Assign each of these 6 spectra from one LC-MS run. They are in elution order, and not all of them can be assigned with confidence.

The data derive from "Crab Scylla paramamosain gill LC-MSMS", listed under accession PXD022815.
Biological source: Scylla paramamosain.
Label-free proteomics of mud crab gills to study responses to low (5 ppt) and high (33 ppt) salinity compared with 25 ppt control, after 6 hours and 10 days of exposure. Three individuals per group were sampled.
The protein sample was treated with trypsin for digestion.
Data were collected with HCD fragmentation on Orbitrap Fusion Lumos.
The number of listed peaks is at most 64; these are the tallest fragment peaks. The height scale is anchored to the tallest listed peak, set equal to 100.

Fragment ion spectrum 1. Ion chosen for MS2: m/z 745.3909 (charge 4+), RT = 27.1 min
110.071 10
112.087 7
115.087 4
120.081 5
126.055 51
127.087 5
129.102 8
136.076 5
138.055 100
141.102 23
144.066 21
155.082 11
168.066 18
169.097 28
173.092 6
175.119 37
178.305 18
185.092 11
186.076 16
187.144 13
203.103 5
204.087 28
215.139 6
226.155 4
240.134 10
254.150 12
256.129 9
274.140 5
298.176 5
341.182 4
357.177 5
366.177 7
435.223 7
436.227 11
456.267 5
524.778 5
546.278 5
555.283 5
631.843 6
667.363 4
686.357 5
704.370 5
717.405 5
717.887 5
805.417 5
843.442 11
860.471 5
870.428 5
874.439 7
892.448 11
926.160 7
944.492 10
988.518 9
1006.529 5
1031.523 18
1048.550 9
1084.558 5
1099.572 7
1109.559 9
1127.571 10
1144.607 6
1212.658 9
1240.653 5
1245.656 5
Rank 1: not identified

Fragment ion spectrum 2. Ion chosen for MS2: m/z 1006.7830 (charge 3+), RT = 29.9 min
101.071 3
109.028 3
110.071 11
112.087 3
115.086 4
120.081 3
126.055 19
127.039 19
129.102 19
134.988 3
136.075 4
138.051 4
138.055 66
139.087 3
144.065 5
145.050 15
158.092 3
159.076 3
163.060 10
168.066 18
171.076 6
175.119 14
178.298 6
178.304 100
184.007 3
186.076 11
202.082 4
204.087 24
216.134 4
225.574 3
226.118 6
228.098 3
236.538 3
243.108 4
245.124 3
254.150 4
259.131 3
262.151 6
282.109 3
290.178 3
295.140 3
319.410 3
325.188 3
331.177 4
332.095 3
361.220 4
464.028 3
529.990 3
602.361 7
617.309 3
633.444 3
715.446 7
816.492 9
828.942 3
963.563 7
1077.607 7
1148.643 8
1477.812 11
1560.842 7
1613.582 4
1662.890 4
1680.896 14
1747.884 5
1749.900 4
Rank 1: NSKAN[Glycan:HexNAc2Hex7]FTIQLVSR
Reliability: 0.90
Mass error: -2.1 ppm
Explained intensity: 43%
Bond coverage: 10 of 12
Peak assignments: y1 175.119; y2 262.151; y3 361.220; y5 602.361; y6 715.446; y7 816.492; y8 963.563; y9 1077.607; y10 1148.643; b2 202.082; y1-NH3 158.092; y2-NH3 245.124; oxonium HexNAc fragment 138.055; oxonium HexNAc fragment 144.065; oxonium HexNAc-2H2O 168.066; oxonium HexNAc-H2O 186.076; oxonium HexNAc 204.087; Y0 1477.812; Y1 1680.896; internal-SK 216.134; Q immonium 101.071; R-NH3 immonium 112.087; F immonium 120.081

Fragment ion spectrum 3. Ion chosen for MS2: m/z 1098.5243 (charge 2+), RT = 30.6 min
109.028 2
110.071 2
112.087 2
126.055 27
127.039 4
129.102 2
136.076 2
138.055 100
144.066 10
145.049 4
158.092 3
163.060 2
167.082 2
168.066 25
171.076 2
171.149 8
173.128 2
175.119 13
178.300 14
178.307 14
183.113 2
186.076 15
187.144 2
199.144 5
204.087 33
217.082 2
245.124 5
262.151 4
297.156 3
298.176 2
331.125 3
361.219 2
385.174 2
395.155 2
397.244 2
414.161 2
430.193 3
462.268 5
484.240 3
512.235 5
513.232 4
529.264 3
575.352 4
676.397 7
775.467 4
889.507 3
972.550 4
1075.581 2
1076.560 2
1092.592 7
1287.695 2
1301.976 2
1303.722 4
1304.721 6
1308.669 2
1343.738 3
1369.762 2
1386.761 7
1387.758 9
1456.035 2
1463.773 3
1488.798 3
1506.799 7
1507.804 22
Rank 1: VVTDN[Glycan:HexNAc2Hex3]VTLTVSR
Reliability: 0.90
Mass error: +1.1 ppm
Explained intensity: 60%
Bond coverage: 9 of 11
Peak assignments: y1 175.119; y2 262.151; y3 361.219; y4 462.268; y5 575.352; y6 676.397; y7 775.467; y8 889.507; b2 199.144; b5 529.264; y1-NH3 158.092; y2-NH3 245.124; b5-NH3 512.235; a2 171.149; oxonium HexNAc fragment 138.055; oxonium HexNAc fragment 144.066; oxonium HexNAc-2H2O 168.066; oxonium HexNAc-H2O 186.076; oxonium HexNAc 204.087; Y0 1303.722; Y1 1506.799; internal-TD 217.082; internal-TDN 331.125; internal-VTDN 430.193; R-NH3 immonium 112.087

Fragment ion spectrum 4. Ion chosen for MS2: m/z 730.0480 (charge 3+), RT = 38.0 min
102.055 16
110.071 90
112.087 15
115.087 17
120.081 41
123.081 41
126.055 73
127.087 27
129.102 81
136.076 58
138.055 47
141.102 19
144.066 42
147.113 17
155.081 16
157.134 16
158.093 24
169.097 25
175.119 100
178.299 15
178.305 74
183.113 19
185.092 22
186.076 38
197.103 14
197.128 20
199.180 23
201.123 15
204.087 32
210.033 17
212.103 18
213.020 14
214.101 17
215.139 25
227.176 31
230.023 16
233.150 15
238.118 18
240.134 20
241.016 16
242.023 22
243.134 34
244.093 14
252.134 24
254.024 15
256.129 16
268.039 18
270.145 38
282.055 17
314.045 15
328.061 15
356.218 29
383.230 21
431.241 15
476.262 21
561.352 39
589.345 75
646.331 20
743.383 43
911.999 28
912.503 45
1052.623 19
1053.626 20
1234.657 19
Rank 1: unidentified

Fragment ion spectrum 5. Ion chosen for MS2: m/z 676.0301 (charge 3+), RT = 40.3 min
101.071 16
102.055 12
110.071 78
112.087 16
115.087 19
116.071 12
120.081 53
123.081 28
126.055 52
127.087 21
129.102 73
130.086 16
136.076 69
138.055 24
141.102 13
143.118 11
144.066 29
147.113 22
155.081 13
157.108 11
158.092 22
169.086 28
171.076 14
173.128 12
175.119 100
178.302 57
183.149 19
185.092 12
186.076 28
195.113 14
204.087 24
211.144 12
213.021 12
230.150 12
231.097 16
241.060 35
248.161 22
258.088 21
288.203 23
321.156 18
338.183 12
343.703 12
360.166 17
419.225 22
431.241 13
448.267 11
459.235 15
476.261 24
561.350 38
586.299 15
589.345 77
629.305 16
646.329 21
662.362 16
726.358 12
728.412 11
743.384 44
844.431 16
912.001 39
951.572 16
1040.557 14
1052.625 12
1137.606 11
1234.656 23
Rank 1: RGYVLPPPVT[Glycan:O-HexNAc1]PPPNYR
Reliability: 0.90
Mass error: +0.1 ppm
Explained intensity: 49%
Bond coverage: 9 of 15
Peak assignments: y1 175.119; y2 338.183; y5 646.329; y6 743.384; y7 844.431; y9 1040.557; y10 1137.606; y11 1234.656; b4 476.261; b5 589.345; b6^2+ 343.703; y1-H2O 157.108; y1-NH3 158.092; y2-NH3 321.156; y5-NH3 629.305; y6-NH3 726.358; b3-NH3 360.166; b4-NH3 459.235; a4 448.267; a5 561.350; oxonium HexNAc fragment 138.055; oxonium HexNAc fragment 144.066; oxonium HexNAc-H2O 186.076; oxonium HexNAc 204.087; Y0^2+ 912.001; internal-LP-CO 183.149; internal-PP 195.113; internal-LP 211.144; R-NH3 immonium 112.087; Y immonium 136.076

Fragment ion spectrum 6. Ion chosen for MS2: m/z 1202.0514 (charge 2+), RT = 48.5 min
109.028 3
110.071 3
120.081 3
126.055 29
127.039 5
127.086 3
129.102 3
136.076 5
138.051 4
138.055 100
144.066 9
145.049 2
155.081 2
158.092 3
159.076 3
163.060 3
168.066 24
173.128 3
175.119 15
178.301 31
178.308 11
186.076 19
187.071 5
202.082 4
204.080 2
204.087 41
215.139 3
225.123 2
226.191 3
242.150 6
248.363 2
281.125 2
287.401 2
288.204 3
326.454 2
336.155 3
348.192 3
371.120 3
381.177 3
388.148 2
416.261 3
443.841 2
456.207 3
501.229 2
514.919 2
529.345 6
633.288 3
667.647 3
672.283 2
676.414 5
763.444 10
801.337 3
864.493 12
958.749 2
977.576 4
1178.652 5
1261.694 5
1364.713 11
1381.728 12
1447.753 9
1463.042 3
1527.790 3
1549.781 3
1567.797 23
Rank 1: ADSNITSFIQLR plus an N-glycan near 1038 Da; its composition is open
Reliability: 0.90
Peak assignments: y1 175.119; y2 288.204; y3 416.261; y4 529.345; y5 676.414; y6 763.444; y7 864.493; y8 977.576; y10 1178.652; b2 187.071; b4 388.148; b5 501.229; y1-NH3 158.092; b4-NH3 371.120; b7-NH3 672.283; a2 159.076; oxonium HexNAc fragment 138.055; oxonium HexNAc fragment 144.066; oxonium HexNAc-2H2O 168.066; oxonium HexNAc-H2O 186.076; oxonium HexNAc 204.087; Y0 1364.713; Y1 1567.797; internal-SN 202.082; internal-IT 215.139; internal-IQ 242.150; internal-TSF 336.155; internal-SFI 348.192; F immonium 120.081